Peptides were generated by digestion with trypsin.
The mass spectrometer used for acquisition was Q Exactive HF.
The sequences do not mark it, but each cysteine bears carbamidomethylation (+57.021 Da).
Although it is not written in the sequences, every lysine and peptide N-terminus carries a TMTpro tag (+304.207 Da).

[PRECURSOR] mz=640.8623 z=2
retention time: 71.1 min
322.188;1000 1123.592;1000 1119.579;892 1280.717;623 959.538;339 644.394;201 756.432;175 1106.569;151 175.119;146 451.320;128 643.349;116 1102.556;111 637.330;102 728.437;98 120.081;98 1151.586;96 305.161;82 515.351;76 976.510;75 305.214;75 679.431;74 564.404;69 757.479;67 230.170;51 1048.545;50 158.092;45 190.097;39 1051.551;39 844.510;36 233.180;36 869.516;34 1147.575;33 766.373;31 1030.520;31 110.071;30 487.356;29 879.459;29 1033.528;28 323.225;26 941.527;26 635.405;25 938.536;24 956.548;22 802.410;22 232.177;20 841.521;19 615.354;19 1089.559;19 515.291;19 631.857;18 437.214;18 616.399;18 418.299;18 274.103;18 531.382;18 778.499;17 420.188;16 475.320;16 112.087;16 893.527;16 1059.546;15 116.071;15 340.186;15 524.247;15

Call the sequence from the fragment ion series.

Precursor: m/z 640.8623; charge: 2+; neutral mass: 1279.710 Da.

y series from the C-terminal end, starting value H2O + H+ (19.018):
y1 175.119: +156.101 = R
y2 322.188: +147.069 = F
y3 437.214: +115.026 = D
y4 524.247: +87.033 = S
y5 637.330: +113.083 = L/I
y6 766.373: +129.043 = E
y7 879.459: +113.086 = L/I
MH+ minus the last y ion: 401.26 = P with the terminal +304.21

For the b series, read from the N-terminus and start from a proton (1.007):
b2 515.351: +514.344 = tentatively L/I + P, after taking off the terminal +304.21, order unknown
b3 644.394: +129.043 = E
b4 757.479: +113.085 = L/I
b5 844.510: +87.031 = S
b6 959.538: +115.028 = D
Subtracting water and the last b ion from MH+: 303.17 = tentatively F + R, order unknown

Match: PLELSDFR, calculated mass 1279.710 Da. The mass differences alone cannot distinguish L from I.

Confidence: almost certain
Fragment annotation: y2 (322.188), prec (1280.717), b6 (959.538), b3 (644.394), y1 (175.119), y5 (637.330), immonium F (120.081), y2-NH3 (305.161), b2 (515.351), cleaved tag (305.214), b4 (757.479), y1-NH3 (158.092), b5 (844.510), y6 (766.373), a2 (487.356), y7 (879.459), b6-H2O (941.527), prec-H2O²⁺ (631.857), y3 (437.214), a3 (616.399), y3-NH3 (420.188), immonium R-NH3 (112.087), y4 (524.247)